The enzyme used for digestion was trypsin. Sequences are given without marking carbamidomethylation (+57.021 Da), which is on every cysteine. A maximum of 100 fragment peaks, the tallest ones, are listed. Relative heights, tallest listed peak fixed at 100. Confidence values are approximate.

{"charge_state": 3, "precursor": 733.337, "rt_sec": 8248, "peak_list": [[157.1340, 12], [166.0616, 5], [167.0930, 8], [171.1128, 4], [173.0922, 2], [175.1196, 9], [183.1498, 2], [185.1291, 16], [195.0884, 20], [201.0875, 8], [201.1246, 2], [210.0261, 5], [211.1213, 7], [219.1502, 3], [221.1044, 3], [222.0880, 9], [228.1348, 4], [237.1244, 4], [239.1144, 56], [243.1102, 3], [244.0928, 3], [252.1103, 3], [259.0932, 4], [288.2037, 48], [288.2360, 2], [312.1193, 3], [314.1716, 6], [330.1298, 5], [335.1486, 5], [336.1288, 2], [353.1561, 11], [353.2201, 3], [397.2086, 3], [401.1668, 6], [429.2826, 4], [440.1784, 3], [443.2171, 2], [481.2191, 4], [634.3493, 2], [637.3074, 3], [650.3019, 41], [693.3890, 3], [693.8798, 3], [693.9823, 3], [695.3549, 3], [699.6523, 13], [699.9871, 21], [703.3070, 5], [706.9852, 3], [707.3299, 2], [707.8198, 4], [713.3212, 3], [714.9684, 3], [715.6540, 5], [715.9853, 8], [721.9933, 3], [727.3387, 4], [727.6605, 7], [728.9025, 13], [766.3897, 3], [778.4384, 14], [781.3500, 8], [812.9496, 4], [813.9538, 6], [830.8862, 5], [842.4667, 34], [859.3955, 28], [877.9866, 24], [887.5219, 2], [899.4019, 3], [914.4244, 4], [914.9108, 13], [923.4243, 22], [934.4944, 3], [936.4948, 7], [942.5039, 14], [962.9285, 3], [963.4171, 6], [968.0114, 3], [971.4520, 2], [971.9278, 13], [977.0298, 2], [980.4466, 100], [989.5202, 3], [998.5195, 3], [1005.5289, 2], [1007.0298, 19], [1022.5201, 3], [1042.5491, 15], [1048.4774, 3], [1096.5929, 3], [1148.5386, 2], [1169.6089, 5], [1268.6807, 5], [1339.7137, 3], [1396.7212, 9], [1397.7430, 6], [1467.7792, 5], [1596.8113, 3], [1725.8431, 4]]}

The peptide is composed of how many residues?
18 residues in total.

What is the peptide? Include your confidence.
{"THNQGVFDAYSREMLNCR": "99%"}

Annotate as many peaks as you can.
175.1196,y1+
211.1213,a2+
221.1044,b2-H2O+
228.1348,int. LN
239.1144,b2+
243.1102,int. NQ
252.1103,int. HN
335.1486,y2+
336.1288,b3-NH3+
353.1561,b3+
481.2191,b4+
637.3074,b6+
650.3019,y10++
699.6523,y17+++
699.9871,y17+++ M+1
707.8198,y11++
727.3387,p-H2O+++
727.6605,p-NH3+++
781.3500,y12++
830.8862,y13++
859.3955,y14++
899.4019,b8+
914.4244,y15-H2O++
914.9108,y15-NH3++
923.4243,y15++
971.9278,y16-NH3++
980.4466,y16++
1048.4774,y8-NH3+